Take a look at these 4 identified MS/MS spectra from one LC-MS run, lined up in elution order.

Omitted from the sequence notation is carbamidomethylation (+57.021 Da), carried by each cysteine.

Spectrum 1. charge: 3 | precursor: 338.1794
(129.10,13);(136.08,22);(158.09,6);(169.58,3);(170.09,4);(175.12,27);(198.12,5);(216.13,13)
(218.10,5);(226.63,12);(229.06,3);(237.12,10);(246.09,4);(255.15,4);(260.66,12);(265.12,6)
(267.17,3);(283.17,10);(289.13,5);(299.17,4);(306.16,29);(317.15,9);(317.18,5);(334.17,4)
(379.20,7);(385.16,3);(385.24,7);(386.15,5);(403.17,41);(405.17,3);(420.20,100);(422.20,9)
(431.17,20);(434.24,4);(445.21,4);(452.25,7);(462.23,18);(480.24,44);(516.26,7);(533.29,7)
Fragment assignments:
- y1+ +R, 175.12
- y2+ +M, 306.16
- y3+ +N, 420.20
- y4+ +I, 533.29
- b2+ +SK, 216.13
- b3+ +T, 317.18
- b4+ +Y, 480.24
- y1-NH3+, 158.09
- y2-NH3+, 289.13
- y3-NH3+, 403.17
- y4-NH3+, 516.26
- b2-H2O+, 198.12
- b3-H2O+, 299.17
- b4-H2O+, 462.23
- a4+, 452.25
- internal-NM-CO, 218.10
- internal-TY-CO, 237.12
- internal-NM, 246.09
- internal-TY, 265.12
- immonium Y, 136.08
Likeliest peptide: SKTYINMR
How sure: firm, 99%
PTMs: none
Precursor error: -0.8 ppm
Bonds covered: 6 of 7
Source protein: Calpain-3 (CAPN3, P20807)
Position in protein: 534-541

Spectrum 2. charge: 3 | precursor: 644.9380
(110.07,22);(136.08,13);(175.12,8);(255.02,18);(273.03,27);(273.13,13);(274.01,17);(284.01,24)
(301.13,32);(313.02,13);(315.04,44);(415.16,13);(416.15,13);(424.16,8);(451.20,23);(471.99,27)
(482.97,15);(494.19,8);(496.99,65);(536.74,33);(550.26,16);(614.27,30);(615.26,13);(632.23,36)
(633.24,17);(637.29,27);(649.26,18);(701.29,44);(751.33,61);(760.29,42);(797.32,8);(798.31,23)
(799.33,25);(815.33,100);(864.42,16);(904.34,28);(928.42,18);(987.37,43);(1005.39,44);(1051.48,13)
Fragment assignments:
- y1+ +R, 175.12
- y3+ +EM[+15.9949], 451.20
- y4+ +Y, 614.27
- y5+ +S, 701.29
- y6+ +N, 815.33
- y7+ +I, 928.42
- b2+ +HY, 301.13
- b3+ +D, 416.15
- b5+ +TD, 632.23
- b6+ +Q, 760.29
- b7++ +S, 424.16
- b8+ +G, 904.34
- b9+ +T, 1005.39
- y4-CH4SO+, 550.26
- y6-CH4SO+, 751.33
- y6-H2O+, 797.32
- y6-NH3+, 798.31
- y7-CH4SO+, 864.42
- b7-H2O++, 415.16
- b9-H2O+, 987.37
- b9-H2O++, 494.19
- a2+, 273.13
- immonium H, 110.07
- immonium Y, 136.08
Likeliest peptide: HYDTDQSGTINSYEM[+15.9949]R
How sure: firm, 99%
PTMs: oxidation on M15
Precursor error: -1.8 ppm
Bonds covered: 12 of 15
Source protein: Calpain-3 (CAPN3, P20807)
Position in protein: 733-748

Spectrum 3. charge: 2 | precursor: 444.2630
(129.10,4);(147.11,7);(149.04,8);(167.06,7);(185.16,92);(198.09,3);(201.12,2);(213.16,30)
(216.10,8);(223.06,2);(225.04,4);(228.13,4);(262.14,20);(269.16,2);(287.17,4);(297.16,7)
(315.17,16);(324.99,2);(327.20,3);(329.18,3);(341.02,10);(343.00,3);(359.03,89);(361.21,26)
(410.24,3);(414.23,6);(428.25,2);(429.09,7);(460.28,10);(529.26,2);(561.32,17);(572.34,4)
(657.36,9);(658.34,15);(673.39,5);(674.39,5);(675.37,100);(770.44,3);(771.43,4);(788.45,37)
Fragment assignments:
- y1+ +K, 147.11
- y2+ +N[+0.9840], 262.14
- y3+ +V, 361.21
- y4+ +V, 460.28
- y5+ +T, 561.32
- y6+ +N, 675.37
- y7+ +L, 788.45
- b2+ +VL, 213.16
- b3+ +N, 327.20
- b4+ +T, 428.25
- y1-H2O+, 129.10
- y6-H2O+, 657.36
- y6-NH3+, 658.34
- y6-H2O++, 329.18
- y7-H2O+, 770.44
- y7-NH3+, 771.43
- b4-H2O+, 410.24
- a2+, 185.16
- internal-NT-H2O, 198.09
- internal-TV, 201.12
- internal-NT, 216.10
- internal-LN, 228.13
- internal-NTV-H2O, 297.16
- internal-NTV, 315.17
- internal-NTVV, 414.23
Likeliest peptide: VLNTVVN[+0.9840]K
How sure: firm, 99%
PTMs: deamidation on N7
Precursor error: -1.1 ppm
Bonds covered: 7 of 7
Source protein: Calpain-3 (CAPN3, P20807)
Position in protein: 676-683

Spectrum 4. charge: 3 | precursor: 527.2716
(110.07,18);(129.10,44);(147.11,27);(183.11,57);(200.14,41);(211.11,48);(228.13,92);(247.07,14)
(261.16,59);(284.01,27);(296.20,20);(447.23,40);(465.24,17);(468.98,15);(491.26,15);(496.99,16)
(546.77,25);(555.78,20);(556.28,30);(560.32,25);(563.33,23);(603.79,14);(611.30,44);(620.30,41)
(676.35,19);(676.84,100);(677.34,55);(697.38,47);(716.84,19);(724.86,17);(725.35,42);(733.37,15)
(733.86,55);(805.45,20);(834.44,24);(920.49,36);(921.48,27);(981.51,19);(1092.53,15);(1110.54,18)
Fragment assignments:
- y1+ +K, 147.11
- y2+ +N, 261.16
- y3+ +W, 447.23
- y4+ +L, 560.32
- y5+ +H, 697.38
- y6+ +H, 834.44
- y7+ +F, 981.51
- y7++, 491.26
- y8+ +E, 1110.54
- y8++, 555.78
- y9++ +Q[+0.9840], 620.30
- y10++ +L, 676.84
- y11++ +N, 733.86
- b2+ +LN, 228.13
- y1-H2O+, 129.10
- y8-H2O++, 546.77
- y9-H2O++, 611.30
- y11-H2O++, 724.86
- y11-NH3++, 725.35
- b2-NH3+, 211.11
- a2+, 200.14
- immonium H, 110.07
Likeliest peptide: LNLQ[+0.9840]EFHHLWNK
How sure: firm, 99%
PTMs: deamidation on Q4
Precursor error: -0.8 ppm
Bonds covered: 11 of 11
Source protein: Calpain-3 (CAPN3, P20807)
Position in protein: 712-723

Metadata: Organism of origin: Homo sapiens. The sample was digested using trypsin. The spectra were recorded with HCD fragmentation.